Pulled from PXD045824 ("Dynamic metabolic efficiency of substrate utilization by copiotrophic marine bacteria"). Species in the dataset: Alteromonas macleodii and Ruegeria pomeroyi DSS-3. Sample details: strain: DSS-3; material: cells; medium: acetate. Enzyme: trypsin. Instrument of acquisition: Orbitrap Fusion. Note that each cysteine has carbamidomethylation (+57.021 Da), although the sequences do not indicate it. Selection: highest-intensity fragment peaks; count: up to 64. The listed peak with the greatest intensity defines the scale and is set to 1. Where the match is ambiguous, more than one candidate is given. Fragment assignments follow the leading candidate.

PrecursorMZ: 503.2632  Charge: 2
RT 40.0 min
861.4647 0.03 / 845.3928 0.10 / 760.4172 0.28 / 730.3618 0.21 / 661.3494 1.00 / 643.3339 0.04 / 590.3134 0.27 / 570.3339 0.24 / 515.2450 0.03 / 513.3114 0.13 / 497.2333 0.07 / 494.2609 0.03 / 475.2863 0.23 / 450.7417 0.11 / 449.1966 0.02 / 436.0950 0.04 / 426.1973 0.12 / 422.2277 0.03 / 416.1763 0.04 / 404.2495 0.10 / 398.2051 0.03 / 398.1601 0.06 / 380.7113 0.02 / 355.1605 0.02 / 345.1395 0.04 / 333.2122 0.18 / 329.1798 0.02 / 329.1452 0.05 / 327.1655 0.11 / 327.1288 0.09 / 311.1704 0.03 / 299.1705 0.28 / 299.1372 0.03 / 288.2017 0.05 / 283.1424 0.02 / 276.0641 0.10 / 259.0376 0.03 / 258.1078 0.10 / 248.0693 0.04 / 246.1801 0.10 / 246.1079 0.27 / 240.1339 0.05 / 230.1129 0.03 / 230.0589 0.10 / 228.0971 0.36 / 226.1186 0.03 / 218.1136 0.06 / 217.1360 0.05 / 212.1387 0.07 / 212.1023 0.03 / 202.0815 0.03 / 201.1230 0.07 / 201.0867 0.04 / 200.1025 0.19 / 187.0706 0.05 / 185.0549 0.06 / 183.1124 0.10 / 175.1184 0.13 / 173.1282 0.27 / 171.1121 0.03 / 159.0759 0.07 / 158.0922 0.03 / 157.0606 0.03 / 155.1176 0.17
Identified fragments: 246.1801 y2 +VK, 333.2122 y3 +S, 404.2495 y4 +A, 475.2863 y5 +A, 590.3134 y6 +D, 661.3494 y7 +A, 760.4172 y8 +V, 380.7113 y8++, 861.4647 y9 +T, 246.1079 b3 +SGT, 643.3339 y7-H2O, 422.2277 y9-H2O++, 450.7417 y10-H2O++, 228.0971 b3-H2O, 327.1655 b4-H2O, 398.2051 b5-H2O, 218.1136 a3, 494.2609 precursor-H2O++, 159.0759 int. GT, 171.1121 int. VA, 173.1282 int. TV-CO, 183.1124 int. TV-H2O, 187.0706 int. AD, 201.1230 int. TV, 212.1023 int. AAS-H2O, 230.1129 int. AAS, 258.1078 int. ADA, 329.1452 int. ADAA, 329.1798 int. GTVA, 345.1395 int. DAAS
Putative peptide: SGTVADAASVK [99%]
Modified residues: none | Theoretical neutral mass: 1004.5138 Da | Backbone bonds with an ion: 8 of 10 | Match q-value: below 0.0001 | From protein: Carnitinyl-CoA dehydratase (caiD-2, Q5LKU4) | Protein positions: 135-145 | Observed mass: 1004.512 Da